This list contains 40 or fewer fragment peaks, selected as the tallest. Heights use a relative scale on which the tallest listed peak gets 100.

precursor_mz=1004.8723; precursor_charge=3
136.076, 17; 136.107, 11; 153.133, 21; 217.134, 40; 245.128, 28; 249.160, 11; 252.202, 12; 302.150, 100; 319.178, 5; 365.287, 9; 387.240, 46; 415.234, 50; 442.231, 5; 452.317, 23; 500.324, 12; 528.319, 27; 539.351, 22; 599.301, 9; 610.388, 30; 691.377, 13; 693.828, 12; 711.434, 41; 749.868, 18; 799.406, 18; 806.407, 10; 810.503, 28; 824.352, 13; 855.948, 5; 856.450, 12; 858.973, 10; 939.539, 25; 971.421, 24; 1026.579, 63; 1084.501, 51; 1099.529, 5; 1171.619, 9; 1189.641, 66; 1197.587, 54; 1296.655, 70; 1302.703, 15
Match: VNSEQEHFLIVPFGLLYSEVTASSLVK(+6)
Reliability: confident
PTMs: a heavy SILAC label on K27; Error: -0.0 ppm; Share of listed intensity explained: 85%; Bond coverage: 18 of 26; Protein: Alpha-adducin (Add1, Q9QYC0); Order not fixed by the main ion series: V1-H7, P12-G14
Peak annotations:
136.076, 17 imm(Y); 136.107, 11 y1-NH3; 153.133, 21 y1; 217.134, 40 internal-PF-CO; 245.128, 28 internal-PF; 249.160, 11 ?; 252.202, 12 y2; 302.150, 100 internal-PFG; 319.178, 5 ?; 365.287, 9 y3; 387.240, 46 ?; 415.234, 50 internal-PFGL; 442.231, 5 ?; 452.317, 23 y4; 500.324, 12 ?; 528.319, 27 internal-PFGLL; 539.351, 22 y5; 599.301, 9 b10++; 610.388, 30 y6; 691.377, 13 internal-PFGLLY; 693.828, 12 ?; 711.434, 41 y7; 749.868, 18 ?; 799.406, 18 b14++; 806.407, 10 ?; 810.503, 28 y8; 824.352, 13 b7; 855.948, 5 b15++; 856.450, 12 ?; 858.973, 10 y16++; 939.539, 25 y9; 971.421, 24 b8; 1026.579, 63 y10; 1084.501, 51 b9; 1099.529, 5 ?; 1171.619, 9 y11-H2O; 1189.641, 66 y11; 1197.587, 54 b10; 1296.655, 70 b11; 1302.703, 15 ?

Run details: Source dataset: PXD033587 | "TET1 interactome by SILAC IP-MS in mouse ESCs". Origin (species): Mus musculus. Experimental condition: material: embryonic stem cells; silac mix: Tet1 FLAG IP (light) vs empty vector IP (heavy). Cleaved with trypsin. For these measurements the instrument was LTQ Orbitrap Velos and fragmentation was done by HCD.